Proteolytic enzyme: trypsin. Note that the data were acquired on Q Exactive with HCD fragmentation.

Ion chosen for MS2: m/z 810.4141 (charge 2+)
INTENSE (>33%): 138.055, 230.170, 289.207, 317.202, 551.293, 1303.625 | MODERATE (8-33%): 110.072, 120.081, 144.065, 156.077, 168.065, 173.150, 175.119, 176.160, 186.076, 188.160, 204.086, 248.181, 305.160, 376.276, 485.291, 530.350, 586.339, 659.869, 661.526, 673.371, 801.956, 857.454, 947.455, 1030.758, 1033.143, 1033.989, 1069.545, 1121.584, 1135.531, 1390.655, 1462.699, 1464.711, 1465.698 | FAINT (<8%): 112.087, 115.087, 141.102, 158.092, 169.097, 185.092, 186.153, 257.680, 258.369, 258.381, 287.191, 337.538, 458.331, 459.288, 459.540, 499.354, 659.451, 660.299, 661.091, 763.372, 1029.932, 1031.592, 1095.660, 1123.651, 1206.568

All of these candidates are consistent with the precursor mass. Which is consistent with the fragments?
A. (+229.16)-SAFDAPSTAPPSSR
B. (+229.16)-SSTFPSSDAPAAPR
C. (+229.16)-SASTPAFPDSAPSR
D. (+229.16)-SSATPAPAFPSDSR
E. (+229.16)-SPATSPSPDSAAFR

E; (+229.16)-SPATSPSPDSAAFR.

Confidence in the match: 99%
Fragment matches:
whole tag: 230.170
y5: 551.293
b1: 317.202
y13: 1303.625
a1: 289.207
y1: 175.119
y9: 947.455
b5: 673.371
b7: 857.454
b3: 485.291
b4: 586.339
b9: 1069.545
y11: 1135.531
y2-17: 305.160
immonium F: 120.081
immonium R-17: 112.087
y12: 1206.568
y1-17: 158.092
y7: 763.372